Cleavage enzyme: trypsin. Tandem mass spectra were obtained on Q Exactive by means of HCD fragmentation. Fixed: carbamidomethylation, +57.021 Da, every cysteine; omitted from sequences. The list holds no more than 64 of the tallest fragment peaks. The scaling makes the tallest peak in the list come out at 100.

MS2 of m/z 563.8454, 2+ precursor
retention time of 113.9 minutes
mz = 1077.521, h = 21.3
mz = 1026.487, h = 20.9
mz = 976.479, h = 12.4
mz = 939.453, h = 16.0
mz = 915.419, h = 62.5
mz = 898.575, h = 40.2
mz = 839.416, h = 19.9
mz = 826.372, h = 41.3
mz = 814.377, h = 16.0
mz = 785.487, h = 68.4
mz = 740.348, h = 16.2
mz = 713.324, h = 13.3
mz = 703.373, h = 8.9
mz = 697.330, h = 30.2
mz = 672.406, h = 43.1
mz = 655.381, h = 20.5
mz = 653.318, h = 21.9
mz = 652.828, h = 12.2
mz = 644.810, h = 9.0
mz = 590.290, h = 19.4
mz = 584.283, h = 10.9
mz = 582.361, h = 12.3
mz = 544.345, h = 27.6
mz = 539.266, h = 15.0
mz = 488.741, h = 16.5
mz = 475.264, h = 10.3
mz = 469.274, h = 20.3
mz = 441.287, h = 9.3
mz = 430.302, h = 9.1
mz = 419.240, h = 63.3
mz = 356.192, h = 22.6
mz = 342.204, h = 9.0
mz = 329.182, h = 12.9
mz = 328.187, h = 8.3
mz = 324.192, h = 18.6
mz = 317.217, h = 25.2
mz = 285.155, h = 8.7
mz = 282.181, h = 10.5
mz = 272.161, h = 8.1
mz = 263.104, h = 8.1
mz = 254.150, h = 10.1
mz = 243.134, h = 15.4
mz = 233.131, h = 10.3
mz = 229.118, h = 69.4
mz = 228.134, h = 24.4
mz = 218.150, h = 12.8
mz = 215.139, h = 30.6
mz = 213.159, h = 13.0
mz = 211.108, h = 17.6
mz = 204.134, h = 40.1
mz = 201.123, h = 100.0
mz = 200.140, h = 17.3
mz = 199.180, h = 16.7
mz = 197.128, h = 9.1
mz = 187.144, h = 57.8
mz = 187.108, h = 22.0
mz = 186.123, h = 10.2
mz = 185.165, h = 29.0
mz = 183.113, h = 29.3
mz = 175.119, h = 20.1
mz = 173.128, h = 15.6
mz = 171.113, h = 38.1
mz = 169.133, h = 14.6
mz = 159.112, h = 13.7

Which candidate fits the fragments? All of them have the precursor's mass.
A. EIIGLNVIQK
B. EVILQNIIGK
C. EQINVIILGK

B = EVILQNIIGK.

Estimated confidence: 99%
Labelled peaks:
mz,ion
186.12,y2-H2O
187.11,y2-NH3
201.12,a2
204.13,y2
211.11,b2-H2O
229.12,b2
317.22,y3
324.19,b3-H2O
342.20,b3
356.19,int(LQN)
430.30,y4
469.27,int(ILQN)
544.35,y5
655.38,y6-NH3
672.41,y6
785.49,y7
898.58,y8